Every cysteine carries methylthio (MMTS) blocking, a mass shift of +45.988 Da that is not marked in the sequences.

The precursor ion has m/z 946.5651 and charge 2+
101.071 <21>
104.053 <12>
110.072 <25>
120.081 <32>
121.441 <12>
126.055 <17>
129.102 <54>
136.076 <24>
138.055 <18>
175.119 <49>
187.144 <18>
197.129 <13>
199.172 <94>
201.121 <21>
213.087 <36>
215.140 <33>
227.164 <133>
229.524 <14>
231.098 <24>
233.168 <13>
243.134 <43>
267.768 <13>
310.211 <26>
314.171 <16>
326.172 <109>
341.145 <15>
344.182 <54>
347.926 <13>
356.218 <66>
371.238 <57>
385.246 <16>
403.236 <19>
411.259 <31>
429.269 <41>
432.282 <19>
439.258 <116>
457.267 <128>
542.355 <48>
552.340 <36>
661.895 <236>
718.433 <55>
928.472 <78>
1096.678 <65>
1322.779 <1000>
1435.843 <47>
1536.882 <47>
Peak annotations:
m/z 175.119: y1
m/z 187.144: internal TL-CO
m/z 197.129: internal PV
m/z 201.121: internal TV
m/z 213.087: internal ET-H2O
m/z 215.140: internal TL
m/z 231.098: internal ET
m/z 243.134: internal LE
m/z 326.172: internal LET-H2O
m/z 344.182: internal LET
m/z 356.218: b3
m/z 371.238: y3
m/z 429.269: a4
m/z 439.258: b4-H2O
m/z 457.267: b4
m/z 552.340: b5-H2O
m/z 661.895: y12^2
m/z 718.433: y13^2
m/z 1096.678: y10
m/z 1322.779: y12
m/z 1435.843: y13
m/z 1536.882: y14
Top candidate: ILETLPEGTVLLNKPVR, very likely
Calculated mass: 1891.1142 Da
Precursor error: +0.7 ppm
Source protein: Peroxisomal N(1)-acetyl-spermine/spermidine oxidase (PAOX, A0A8V0ZQU7)
Location: 223-239
Taxon: Gallus gallus
Measured neutral mass: 1891.116 Da
Residues whose order the peaks leave open: I1-E3, P6-E7, G8-K14, P15-V16

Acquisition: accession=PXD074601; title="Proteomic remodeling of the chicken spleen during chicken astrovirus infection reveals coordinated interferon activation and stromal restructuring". In terms of species, the sample is from Gallus gallus. Recorded for this sample: strain: specific-pathogen-free White Leghorn; material: spleen; time: 4 days post-infection. Proteolysis was carried out with trypsin. Spectra from Q Exactive.